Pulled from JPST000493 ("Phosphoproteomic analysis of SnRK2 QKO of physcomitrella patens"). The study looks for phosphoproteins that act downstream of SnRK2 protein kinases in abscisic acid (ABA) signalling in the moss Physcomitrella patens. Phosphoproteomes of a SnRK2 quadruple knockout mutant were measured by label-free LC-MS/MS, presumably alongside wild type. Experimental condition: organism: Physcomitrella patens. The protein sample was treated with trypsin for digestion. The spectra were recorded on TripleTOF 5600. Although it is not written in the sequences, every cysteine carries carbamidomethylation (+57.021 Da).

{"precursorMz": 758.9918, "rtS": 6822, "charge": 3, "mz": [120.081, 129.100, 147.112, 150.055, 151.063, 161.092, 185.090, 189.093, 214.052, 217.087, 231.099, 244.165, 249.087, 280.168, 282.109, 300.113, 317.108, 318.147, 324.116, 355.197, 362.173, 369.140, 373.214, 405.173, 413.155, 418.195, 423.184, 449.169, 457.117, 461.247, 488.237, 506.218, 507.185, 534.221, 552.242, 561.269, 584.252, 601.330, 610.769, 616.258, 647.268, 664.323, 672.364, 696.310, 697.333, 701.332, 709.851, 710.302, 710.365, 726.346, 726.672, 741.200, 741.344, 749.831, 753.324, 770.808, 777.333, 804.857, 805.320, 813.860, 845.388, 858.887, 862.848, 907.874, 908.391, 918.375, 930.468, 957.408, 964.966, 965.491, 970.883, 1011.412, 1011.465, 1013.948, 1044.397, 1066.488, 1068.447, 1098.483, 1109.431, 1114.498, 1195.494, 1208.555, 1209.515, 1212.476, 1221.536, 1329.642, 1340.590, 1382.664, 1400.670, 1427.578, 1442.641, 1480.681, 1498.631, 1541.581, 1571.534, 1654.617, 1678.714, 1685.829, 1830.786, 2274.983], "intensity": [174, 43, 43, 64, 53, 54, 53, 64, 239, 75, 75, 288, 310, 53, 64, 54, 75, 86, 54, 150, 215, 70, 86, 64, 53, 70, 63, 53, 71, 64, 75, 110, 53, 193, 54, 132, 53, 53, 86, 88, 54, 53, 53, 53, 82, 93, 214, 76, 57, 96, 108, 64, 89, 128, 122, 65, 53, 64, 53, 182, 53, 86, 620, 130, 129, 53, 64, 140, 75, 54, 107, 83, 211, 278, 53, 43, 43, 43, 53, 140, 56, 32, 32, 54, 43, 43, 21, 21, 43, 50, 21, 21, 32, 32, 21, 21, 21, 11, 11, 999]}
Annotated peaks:
mz,ion
2274.98,parent
249.09,b2
244.17,y2
1013.95,y18++
362.17,b3
355.20,y3-H2O
957.41,y17++
1114.50,y10-H3PO4
907.87,y16++
749.83,y13++
753.32,parent-NH3+++
726.35,parent-H3PO4+++
373.21,y3
858.89,y16-H3PO4++
317.11,internal SND
488.24,y4
964.97,y18-H3PO4++
461.25,b4
1212.48,y10
601.33,y5
672.36,y6
777.33,b7
845.39,b16-H3PO4++
918.38,b9-NH3
1427.58,y12
147.11,y1
1329.64,y12-H3PO4
1400.67,y13-H3PO4
1498.63,y13
Potential peptides:
1. TM[+15.9949]LVSNDASKS[+79.9663]DEEAIDEPK [almost certain, 98%]
Elemental formula: C89H148N23O42PS
Order not shown by the fragments: T1-M2, S5-D7, S9-K10, S11-E14